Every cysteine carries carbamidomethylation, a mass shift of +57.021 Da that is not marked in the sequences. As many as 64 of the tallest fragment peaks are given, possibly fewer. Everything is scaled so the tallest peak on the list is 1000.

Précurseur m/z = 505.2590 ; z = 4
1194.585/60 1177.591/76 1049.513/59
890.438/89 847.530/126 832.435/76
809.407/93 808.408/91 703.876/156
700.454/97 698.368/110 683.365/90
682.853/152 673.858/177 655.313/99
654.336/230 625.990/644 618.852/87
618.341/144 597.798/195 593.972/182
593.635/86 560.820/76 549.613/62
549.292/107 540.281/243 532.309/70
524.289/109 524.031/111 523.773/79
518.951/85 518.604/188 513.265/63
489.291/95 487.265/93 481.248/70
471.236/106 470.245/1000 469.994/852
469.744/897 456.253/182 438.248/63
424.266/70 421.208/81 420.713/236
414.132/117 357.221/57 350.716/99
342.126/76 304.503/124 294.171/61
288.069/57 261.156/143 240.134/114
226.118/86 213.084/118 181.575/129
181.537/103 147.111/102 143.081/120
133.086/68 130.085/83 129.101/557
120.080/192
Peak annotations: 147.111 y(1), 261.156 y(2), 540.281 y(9)^2, 1194.585 y(10), 597.798 y(10)^2, 654.336 y(11)^2, 703.876 y(12)^2, 832.435 y(14)^2, 593.635 y(15)^3, 625.990 y(16)^3, 469.744 y(16)^4, 143.081 b(2), 240.134 b(3), 470.245 b(9)^2, 129.101 y(1)-H2O, 130.085 y(1)-NH3, 120.080 F immonium, 469.994 y(16)^4 iso1, 593.972 y(15)^3 iso1
Ranking:
* AAPDEKVLDSGFREIENK | 0.99
Chemical formula: C87H140N24O31; Monoisotopic mass: 2017.0116 Da; Intensity explained: 57%; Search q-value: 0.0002; Source protein: Polymeric immunoglobulin receptor (PIGR, P01833); Taxon: Homo sapiens; Neutral mass: 2017.007 Da

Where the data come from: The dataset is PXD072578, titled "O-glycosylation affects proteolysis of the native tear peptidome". This sample is of Homo sapiens origin. Endogenous (native) tear fluid peptides were profiled to characterise circulating O-glycopeptides and how O-glycan proximity affects proteolytic cleavage. Tear fluid from two individual donors and one pooled sample was analysed label-free without enzymatic digestion. Tear proteins reduced (DTT) and alkylated (IAA), passed through 10 kDa filter; filtrate peptides desalted on Strata-X SPE; nanoLC on Ultimate3000 with Orbitrap Eclipse, HCD-product-dependent ETD/EThcD; Byonic search. Conditions of this sample: material: tear fluid; extract: endogenous peptides (10 kDa filtrate). Protease digestion: not performed. The mass spectrometer used was Orbitrap Eclipse, with HCD as the fragmentation method.